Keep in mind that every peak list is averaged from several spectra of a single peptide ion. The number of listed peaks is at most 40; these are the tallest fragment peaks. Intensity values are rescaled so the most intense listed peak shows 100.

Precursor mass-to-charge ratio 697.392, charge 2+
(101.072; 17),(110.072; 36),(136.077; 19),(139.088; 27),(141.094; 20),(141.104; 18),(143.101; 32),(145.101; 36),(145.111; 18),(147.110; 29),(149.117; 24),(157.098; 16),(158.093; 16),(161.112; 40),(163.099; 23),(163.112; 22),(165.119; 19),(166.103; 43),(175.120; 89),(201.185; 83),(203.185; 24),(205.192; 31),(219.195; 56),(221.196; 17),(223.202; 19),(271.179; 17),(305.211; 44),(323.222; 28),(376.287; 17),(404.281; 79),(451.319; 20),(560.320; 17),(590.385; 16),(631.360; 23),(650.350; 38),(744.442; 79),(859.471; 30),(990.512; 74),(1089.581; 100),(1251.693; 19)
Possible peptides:
- [iTRAQ8plex]-VMDLASGQIR, probability 99%
Modified residues: an iTRAQ 8-plex tag on the N-terminus; Molecular formula: C52[13C]7H104N17[15N]O18S; Calculated monoisotopic mass: 1392.7702 Da; Protein match: Tol-Pal system protein TolB (tolB, P0A855); Location: 272-281; Organism: Escherichia coli; Order not shown by the fragments: S6-I9
Annotated peaks:
175.120 y1
560.320 y5
631.360 y6
744.442 y7
859.471 y8
990.512 y9
404.281 b1
650.350 b3
158.093 y1-17
271.179 y2-17
376.287 a1
101.072 immonium Q
305.211 cleaved tag

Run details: Sample source (organism): Escherichia coli. These are HCD spectra.